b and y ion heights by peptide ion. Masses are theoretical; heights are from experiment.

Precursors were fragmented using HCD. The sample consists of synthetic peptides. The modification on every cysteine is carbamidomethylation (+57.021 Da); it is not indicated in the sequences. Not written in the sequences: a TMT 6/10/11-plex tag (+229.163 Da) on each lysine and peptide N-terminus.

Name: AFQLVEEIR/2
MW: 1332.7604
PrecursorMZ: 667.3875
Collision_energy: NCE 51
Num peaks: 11
175.119 869 y1
288.203 529 y2
301.207 619 b1
417.246 90 y3
448.276 579 b2
546.288 30 y4
576.334 999 b3
689.418 320 b4
758.441 30 y6
788.487 60 b5
917.529 20 b6

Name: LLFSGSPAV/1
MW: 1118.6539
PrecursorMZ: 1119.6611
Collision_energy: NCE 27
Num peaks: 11
286.176 80 y3
343.254 150 b1
373.208 10 y4
456.338 280 b2
603.407 310 b3
664.330 30 y7
690.439 230 b4
747.460 200 b5
777.414 40 y8
834.492 999 b6
1002.582 160 b8

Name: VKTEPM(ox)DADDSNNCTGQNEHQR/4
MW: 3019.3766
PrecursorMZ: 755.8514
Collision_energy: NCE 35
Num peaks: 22
175.119 463 y1
220.622 97 y3²⁺
303.178 341 y2
440.236 414 y3
458.797 999 b4²⁺
507.323 171 b5²⁺
569.279 146 y4
580.841 244 b6²⁺
638.355 487 b7²⁺
673.873 292 b8²⁺
683.322 390 y5
731.387 439 b9²⁺
788.900 414 b10²⁺
811.381 146 y6
832.416 219 b11²⁺
868.402 926 y7
889.438 171 b12²⁺
916.587 122 b4
946.459 195 b13²⁺
969.450 755 y8
1129.480 317 y9
1243.523 171 y10

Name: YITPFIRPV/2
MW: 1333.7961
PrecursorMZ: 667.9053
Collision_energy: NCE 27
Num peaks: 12
215.139 140 y2
371.240 20 y3
393.234 180 b1
506.318 150 b2
560.839 999 b7²⁺
607.365 150 b3
609.366 30 b8²⁺
728.445 140 y6
829.493 110 y7
851.486 60 b5
942.577 110 y8
964.570 40 b6

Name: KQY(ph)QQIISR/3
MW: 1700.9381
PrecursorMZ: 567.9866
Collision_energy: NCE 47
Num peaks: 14
175.119 999 y1
262.151 420 y2
294.218 210 b1²⁺
358.247 420 b2²⁺
375.235 350 y3
479.762 320 b3²⁺
488.319 140 y4
543.791 440 b4²⁺
587.428 100 b1
607.820 470 b5²⁺
616.378 190 y5
664.362 70 b6²⁺
744.436 130 y6
764.420 60 b8²⁺